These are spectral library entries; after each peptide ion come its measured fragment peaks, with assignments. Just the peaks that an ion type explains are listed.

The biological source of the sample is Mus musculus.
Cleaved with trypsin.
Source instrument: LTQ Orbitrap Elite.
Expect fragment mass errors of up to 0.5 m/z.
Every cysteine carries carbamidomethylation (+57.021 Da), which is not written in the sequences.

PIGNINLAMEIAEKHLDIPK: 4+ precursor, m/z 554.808
339.27 115 y3-H2O
361.77 140 y6++ or b7++
382.16 136 b4
582.50 219 y10++ or b16+++
592.30 87 b6-NH3
609.41 304 b6
610.48 99 b6 M+1
669.67 424 y18+++
712.67 999 y12++
722.46 132 y6 or b7
748.16 787 y13++ or b14++
804.72 253 y14++
861.71 99 y15++
Confidence: 99%